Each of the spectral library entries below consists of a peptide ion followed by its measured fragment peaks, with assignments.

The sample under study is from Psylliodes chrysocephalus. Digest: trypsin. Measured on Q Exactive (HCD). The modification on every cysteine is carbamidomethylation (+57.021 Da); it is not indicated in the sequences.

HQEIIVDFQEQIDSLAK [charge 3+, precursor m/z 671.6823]
147.113 ... 18% "y_1"
165.102 ... 9%
168.066 ... 8%
169.133 ... 11%
175.119 ... 9%
186.076 ... 6%
197.128 ... 8%
201.123 ... 6% "y_2-NH3"
204.087 ... 20%
215.103 ... 20% "int. VD"
218.150 ... 21% "y_2"
235.108 ... 28% "int. DF-CO"
240.097 ... 12% "int. QE-H2O"
241.081 ... 8%
249.098 ... 6% "b_2-NH3"
258.108 ... 18% "int. QE"
263.103 ... 13% "int. DF"
266.124 ... 28% "b_2"
276.134 ... 22% "int. FQ"
298.139 ... 6% "int. IDS-H2O"
311.171 ... 7% "b_5^2+"
316.150 ... 9% "int. IDS"
328.186 ... 8% "int. IVD"
331.233 ... 8% "y_3"
360.705 ... 10% "b_6^2+"
369.139 ... 7%
371.192 ... 8% "int. QEI"
377.155 ... 7% "b_3-H2O"
378.716 ... 6% "y_7-H2O^2+"
381.151 ... 6%
395.167 ... 22% "b_3"
418.268 ... 27% "y_4"
480.256 ... 9% "a_4"
494.233 ... 6%
502.774 ... 12%
507.266 ... 13% "y_9-H2O^2+"
508.251 ... 73% "b_4"
516.311 ... 7%
533.294 ... 45% "y_5"
593.344 ... 11% "a_5"
621.336 ... 100% "b_5"
645.361 ... 10%
646.377 ... 43% "y_6"
680.297 ... 12%
720.405 ... 40% "b_6"
757.410 ... 19% "y_7-NH3"
774.436 ... 36% "y_7"
808.420 ... 33%
827.369 ... 23%
835.431 ... 98% "b_7"
885.469 ... 13% "y_8-H2O"
903.479 ... 64% "y_8"
907.485 ... 11%
982.499 ... 17% "b_8"
993.444 ... 8%
997.485 ... 6%
1004.543 ... 23%
1014.511 ... 22% "y_9-NH3"
1031.533 ... 15% "y_9"
1091.580 ... 7%
1110.549 ... 7% "b_9"
1293.643 ... 6% "y_11"
1297.717 ... 6%
1499.810 ... 7%
Match probability: 99%

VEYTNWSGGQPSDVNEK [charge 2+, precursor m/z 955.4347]
136.076 ... 16% "imm. Y"
147.113 ... 7% "y_1"
159.092 ... 5% "imm. W"
200.139 ... 4%
201.124 ... 14% "a_2"
204.087 ... 5%
216.098 ... 6% "int. TN"
228.134 ... 4%
229.118 ... 39% "b_2"
237.124 ... 5% "int. YT-CO"
247.108 ... 4% "int. YT-H2O"
258.143 ... 5% "y_2-H2O"
265.119 ... 8% "int. YT"
273.134 ... 4% "int. NW-CO"
276.155 ... 6% "y_2"
301.129 ... 6% "int. NW"
361.149 ... 5% "int. YTN-H2O"
373.171 ... 4% "y_3-NH3"
376.150 ... 4%
379.161 ... 8% "int. YTN"
390.198 ... 30% "y_3"
392.182 ... 11% "b_3"
402.177 ... 5% "int. TNW"
475.218 ... 6% "b_4-H2O"
489.268 ... 17% "y_4"
493.230 ... 7% "b_4"
537.245 ... 4%
549.260 ... 4%
562.251 ... 5%
565.237 ... 4% "int. YTNW"
572.234 ... 6%
589.259 ... 5% "b_5-H2O"
590.247 ... 4% "b_5-NH3"
604.294 ... 9% "y_5"
607.271 ... 8% "b_5"
630.281 ... 4%
642.273 ... 7% "int. PSDVNE"
644.370 ... 6%
691.326 ... 5% "y_6"
694.285 ... 4%
748.332 ... 8%
765.350 ... 4%
770.361 ... 6% "y_7-H2O"
771.356 ... 7% "y_7-NH3"
776.324 ... 9% "b_6-NH3"
788.378 ... 100% "y_7"
793.354 ... 8% "b_6"
863.356 ... 5% "b_7-NH3"
891.481 ... 5%
899.404 ... 6% "y_8-NH3"
902.420 ... 4%
916.434 ... 4% "y_8"
946.916 ... 6% "precursor-NH3^2+"
973.456 ... 14% "y_9"
1030.480 ... 43% "y_10"
1099.496 ... 4% "y_11-H2O"
1100.490 ... 5% "y_11-NH3"
1105.458 ... 4% "b_10-NH3"
1117.511 ... 68% "y_11"
1122.470 ... 6%
1303.593 ... 26% "y_12"
1417.640 ... 14% "y_13"
1518.687 ... 14% "y_14"
1578.741 ... 5%
Match probability: 99%

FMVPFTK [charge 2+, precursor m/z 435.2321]
70.066 ... 10% "imm. P"
72.081 ... 25% "imm. V"
74.061 ... 4% "imm. T"
84.045 ... 4%
84.081 ... 8% "imm. K-NH3"
86.097 ... 58%
88.040 ... 5%
102.055 ... 5%
104.053 ... 8% "imm. M"
120.081 ... 100% "imm. F"
129.102 ... 15% "y_1-H2O"
130.086 ... 9% "y_1-NH3"
136.076 ... 19%
143.118 ... 47%
147.113 ... 25% "y_1"
171.113 ... 13%
173.128 ... 14%
175.119 ... 7%
183.114 ... 4%
187.144 ... 3%
195.088 ... 5%
197.129 ... 4% "int. VP"
201.123 ... 13%
203.118 ... 70%
204.135 ... 4%
207.113 ... 3%
217.134 ... 4% "int. PF-CO"
229.118 ... 4%
230.150 ... 4% "y_2-H2O"
231.115 ... 4% "int. MV"
233.165 ... 4%
235.108 ... 6%
244.165 ... 5%
245.129 ... 8% "int. PF"
246.644 ... 4% "y_4^2+"
248.160 ... 22% "y_2"
251.121 ... 78% "a_2"
260.197 ... 4%
279.116 ... 42% "b_2"
294.181 ... 16%
333.134 ... 20%
346.175 ... 8% "int. PFT"
347.133 ... 6%
347.629 ... 3%
348.190 ... 3%
351.203 ... 8%
355.129 ... 12%
361.243 ... 6%
369.126 ... 15%
377.639 ... 14%
381.643 ... 4%
383.124 ... 10%
390.647 ... 33%
395.229 ... 7% "y_3"
407.266 ... 7%
426.640 ... 23%
464.289 ... 4%
474.266 ... 4% "y_4-H2O"
492.281 ... 45% "y_4"
534.269 ... 4%
573.340 ... 4% "y_5-H2O"
591.349 ... 24% "y_5"
698.390 ... 5%
722.390 ... 6% "y_6"
Match probability: 99%

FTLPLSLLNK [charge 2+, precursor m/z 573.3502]
84.045 ... 6%
84.081 ... 6% "imm. K-NH3"
86.097 ... 100% "imm. L/I"
87.056 ... 4% "imm. N"
101.071 ... 8%
104.053 ... 5%
120.081 ... 54% "imm. F"
129.102 ... 14% "y_1-H2O"
130.086 ... 7% "y_1-NH3"
132.102 ... 6%
133.043 ... 4%
136.076 ... 21%
147.113 ... 17% "y_1"
159.076 ... 5%
159.092 ... 8%
173.129 ... 8% "int. LS-CO"
175.119 ... 13%
176.107 ... 18%
183.149 ... 14% "int. LP-CO"
185.128 ... 5%
185.165 ... 5%
186.089 ... 4%
187.144 ... 4% "int. TL-CO"
197.129 ... 7% "int. TL-H2O"
199.180 ... 4%
201.123 ... 9% "int. LS"
211.144 ... 12% "int. LP"
215.140 ... 8% "int. TL"
218.059 ... 6%
221.128 ... 43% "a_2"
226.119 ... 5%
226.155 ... 4%
228.134 ... 4% "int. LN"
231.113 ... 76% "b_2-H2O"
244.166 ... 31%
249.123 ... 40% "b_2"
249.159 ... 5%
259.140 ... 4%
260.197 ... 5%
261.156 ... 10% "y_2"
298.175 ... 7% "int. PLS"
299.173 ... 7%
314.146 ... 6%
339.165 ... 5%
344.197 ... 25% "b_3-H2O"
374.241 ... 10% "y_3"
383.263 ... 4%
392.750 ... 51% "y_7^2+"
411.261 ... 11% "int. LPLS"
449.293 ... 11% "y_8^2+"
487.323 ... 5% "y_4"
524.346 ... 10% "int. PLSLL"
555.329 ... 9%
556.311 ... 10%
575.355 ... 4%
638.387 ... 5% "int. PLSLLN"
687.440 ... 10% "y_6"
729.405 ... 5%
730.429 ... 4%
733.440 ... 5%
767.470 ... 5% "y_7-NH3"
784.493 ... 89% "y_7"
897.579 ... 20% "y_8"
998.613 ... 5%
Match probability: 99%

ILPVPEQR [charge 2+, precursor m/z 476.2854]
70.066 ... 25% "imm. P"
72.081 ... 56% "imm. V"
84.045 ... 5% "imm. E-H2O"
84.081 ... 4%
86.097 ... 70% "imm. L/I"
102.055 ... 10% "imm. E"
104.053 ... 8%
120.081 ... 10%
129.103 ... 26%
130.086 ... 5%
136.076 ... 16%
141.065 ... 4%
147.113 ... 16%
159.076 ... 6%
159.091 ... 20%
159.113 ... 2%
169.060 ... 12%
169.134 ... 77% "int. PV-CO"
173.129 ... 19%
175.119 ... 7% "y_1"
185.165 ... 5%
187.071 ... 14%
187.107 ... 6%
192.101 ... 2%
197.128 ... 50% "int. PV"
199.180 ... 67% "a_2"
201.123 ... 9%
207.112 ... 7%
226.118 ... 7%
227.176 ... 22% "b_2"
233.164 ... 3%
235.106 ... 2%
237.123 ... 3%
240.134 ... 27%
244.128 ... 7%
246.092 ... 2%
246.123 ... 8%
261.155 ... 34%
265.141 ... 22% "y_4^2+"
268.128 ... 10%
274.118 ... 15%
303.177 ... 10% "y_2"
305.114 ... 3%
327.164 ... 6%
333.155 ... 5%
337.148 ... 3% "int. PEQ-H2O"
355.159 ... 12% "int. PEQ"
363.201 ... 26% "y_6^2+"
375.171 ... 3%
392.195 ... 33%
393.192 ... 4%
419.746 ... 3% "y_7^2+"
491.255 ... 7%
512.245 ... 3% "y_4-NH3"
523.228 ... 7%
529.273 ... 100% "y_4"
578.278 ... 16%
579.274 ... 5%
580.312 ... 2%
628.339 ... 2% "y_5"
665.307 ... 25%
687.410 ... 5%
725.394 ... 61% "y_6"
751.403 ... 6%
Match probability: 99%

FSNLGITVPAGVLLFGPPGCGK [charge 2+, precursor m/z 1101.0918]
152.184 ... 3%
168.066 ... 4%
200.139 ... 2% "int. NL-CO"
204.087 ... 7%
228.134 ... 4% "int. NL"
285.156 ... 3% "int. NLG"
325.187 ... 3% "int. VPAG"
331.140 ... 3% "b_3-H2O"
337.150 ... 2%
349.151 ... 10% "b_3"
354.177 ... 3%
355.161 ... 4%
372.189 ... 3% "int. SNLG"
417.214 ... 2%
434.239 ... 4% "a_4"
441.144 ... 2%
462.234 ... 6% "b_4"
467.262 ... 3%
468.248 ... 3%
474.235 ... 2%
485.272 ... 3%
501.247 ... 3% "b_5-H2O"
502.231 ... 4% "b_5-NH3"
518.239 ... 4% "y_5"
519.257 ... 7% "b_5"
587.322 ... 4%
597.287 ... 4%
602.290 ... 4%
604.350 ... 3% "a_6"
614.329 ... 3% "b_6-H2O"
615.295 ... 39% "y_6"
632.342 ... 5% "b_6"
644.341 ... 4%
650.347 ... 3%
672.314 ... 38% "y_7"
684.333 ... 6%
685.365 ... 3% "y_14^2+"
698.356 ... 4%
701.361 ... 9%
702.354 ... 4%
715.374 ... 6% "b_7-H2O"
716.364 ... 5% "b_7-NH3"
729.428 ... 3%
769.426 ... 3%
779.409 ... 2%
787.442 ... 3%
797.418 ... 8%
814.444 ... 6% "b_8-H2O"
815.433 ... 7% "b_8-NH3"
819.382 ... 17% "y_8"
832.457 ... 5% "b_8"
932.467 ... 10% "y_9"
1017.535 ... 2%
1045.553 ... 7% "y_10"
1091.547 ... 3%
1166.597 ... 3%
1201.638 ... 7% "y_12"
1272.678 ... 3% "y_13"
1369.730 ... 100% "y_14"
1408.737 ... 3%
1468.805 ... 9% "y_15"
1569.847 ... 22% "y_16"
1682.906 ... 3%
1739.956 ... 6% "y_18"
Match probability: 99%